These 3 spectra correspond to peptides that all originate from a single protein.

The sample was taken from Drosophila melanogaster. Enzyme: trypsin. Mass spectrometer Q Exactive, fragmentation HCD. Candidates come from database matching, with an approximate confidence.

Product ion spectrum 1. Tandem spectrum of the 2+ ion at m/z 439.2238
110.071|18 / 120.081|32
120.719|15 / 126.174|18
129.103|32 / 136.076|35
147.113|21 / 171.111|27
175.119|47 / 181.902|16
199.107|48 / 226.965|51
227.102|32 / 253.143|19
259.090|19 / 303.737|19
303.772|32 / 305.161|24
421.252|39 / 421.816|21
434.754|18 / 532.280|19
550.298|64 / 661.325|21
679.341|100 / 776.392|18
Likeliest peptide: TPEEVFR (high)
Fragment ions: 120.081 -> imm F; 171.111 -> a2; 175.119 -> y1; 199.107 -> b2; 227.102 -> internal PE; 259.090 -> internal EE; 305.161 -> y2-NH3; 421.252 -> y3; 550.298 -> y4; 661.325 -> y5-H2O; 679.341 -> y5; 776.392 -> y6

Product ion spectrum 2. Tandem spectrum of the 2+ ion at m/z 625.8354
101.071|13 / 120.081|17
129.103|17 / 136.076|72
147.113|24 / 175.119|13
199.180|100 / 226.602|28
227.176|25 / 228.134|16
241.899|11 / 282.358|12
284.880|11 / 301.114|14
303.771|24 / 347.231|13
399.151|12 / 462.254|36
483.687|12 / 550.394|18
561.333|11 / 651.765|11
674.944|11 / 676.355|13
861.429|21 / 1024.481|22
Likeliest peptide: LIYGQDVDSLK (high)
Fragment ions: 101.071 -> imm Q; 129.103 -> y1-H2O; 136.076 -> imm Y; 147.113 -> y1; 199.180 -> a2; 227.176 -> b2; 301.114 -> internal GQD; 347.231 -> y3; 462.254 -> y4; 561.333 -> y5; 676.355 -> y6; 861.429 -> y8; 1024.481 -> y9

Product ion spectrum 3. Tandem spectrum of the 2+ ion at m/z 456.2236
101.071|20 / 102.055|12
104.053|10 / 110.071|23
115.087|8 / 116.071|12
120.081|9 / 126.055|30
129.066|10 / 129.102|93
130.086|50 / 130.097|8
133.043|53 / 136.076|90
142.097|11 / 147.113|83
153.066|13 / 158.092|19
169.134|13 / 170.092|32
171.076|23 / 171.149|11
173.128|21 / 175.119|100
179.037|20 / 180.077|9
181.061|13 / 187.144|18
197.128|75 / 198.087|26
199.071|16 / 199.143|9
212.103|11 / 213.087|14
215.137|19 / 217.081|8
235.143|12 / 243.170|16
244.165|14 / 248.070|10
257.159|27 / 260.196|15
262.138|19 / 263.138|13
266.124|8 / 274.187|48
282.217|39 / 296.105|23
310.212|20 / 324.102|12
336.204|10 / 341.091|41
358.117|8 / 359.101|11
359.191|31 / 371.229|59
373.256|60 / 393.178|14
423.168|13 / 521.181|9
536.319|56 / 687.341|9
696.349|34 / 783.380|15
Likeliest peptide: QSC[Carbamidomethyl]YVVR (high)
Fragment ions: 101.071 -> a1; 133.043 -> imm C(cam); 136.076 -> imm Y; 158.092 -> y1-NH3; 175.119 -> y1; 198.087 -> b2-H2O; 199.071 -> b2-NH3; 257.159 -> y2-NH3; 274.187 -> y2; 358.117 -> b3-H2O; 359.101 -> b3-NH3; 373.256 -> y3; 423.168 -> internal C[Carbamidomethyl]YV; 521.181 -> b4-H2O; 536.319 -> y4; 696.349 -> y5; 783.380 -> y6

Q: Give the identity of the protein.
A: Ryanodine receptor (RyR, Q24498).